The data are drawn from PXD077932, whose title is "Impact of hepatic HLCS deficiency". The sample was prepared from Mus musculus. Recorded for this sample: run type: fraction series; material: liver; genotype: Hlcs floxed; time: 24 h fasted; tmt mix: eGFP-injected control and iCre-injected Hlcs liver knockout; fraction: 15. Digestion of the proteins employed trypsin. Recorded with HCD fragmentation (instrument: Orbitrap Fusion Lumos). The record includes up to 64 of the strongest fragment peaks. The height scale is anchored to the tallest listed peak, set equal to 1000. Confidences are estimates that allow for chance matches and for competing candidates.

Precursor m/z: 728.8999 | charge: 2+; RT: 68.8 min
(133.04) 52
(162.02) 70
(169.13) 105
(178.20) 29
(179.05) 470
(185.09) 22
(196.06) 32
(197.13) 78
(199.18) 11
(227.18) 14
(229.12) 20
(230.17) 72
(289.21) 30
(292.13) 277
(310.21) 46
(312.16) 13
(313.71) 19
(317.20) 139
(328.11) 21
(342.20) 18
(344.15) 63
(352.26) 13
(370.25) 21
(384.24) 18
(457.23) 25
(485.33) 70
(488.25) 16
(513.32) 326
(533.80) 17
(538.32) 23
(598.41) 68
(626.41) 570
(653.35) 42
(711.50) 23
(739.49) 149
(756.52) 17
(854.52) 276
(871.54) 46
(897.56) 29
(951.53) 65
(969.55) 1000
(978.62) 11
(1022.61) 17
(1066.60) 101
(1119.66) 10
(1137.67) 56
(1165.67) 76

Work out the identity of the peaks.
- y1, 179.05
- y2, 292.13
- y4, 488.25
- b1, 317.20
- b3, 513.32
- b4, 626.41
- b5, 739.49
- b6, 854.52
- b7, 969.55
- b8, 1066.60
- b9, 1165.67
- b7-18, 951.53
- a1, 289.21
- a3, 485.33
- a4, 598.41
- a5, 711.50
- a9, 1137.67
- internal-PV-28, 169.13
- internal-PV, 197.13
- internal-LL-28, 199.18
- internal-LL, 227.18
- internal-LD, 229.12
- internal-PVL, 310.21
- internal-DPV, 312.16
- internal-DDP, 328.11
- internal-LLD, 342.20
- internal-LDD, 344.15
- internal-LLDD, 457.23
- internal-PVLLD, 538.32
- internal-PVLLDD, 653.35
- imm(C(cam)), 133.04
- intact tag, 230.17

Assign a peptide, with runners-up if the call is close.
[TMT6plex]-SPVLLDDPVLC[Carbamidomethyl], very strong, 99%

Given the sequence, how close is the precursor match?
Calculation gives m/z 728.8996, hence an error of +0.4 ppm.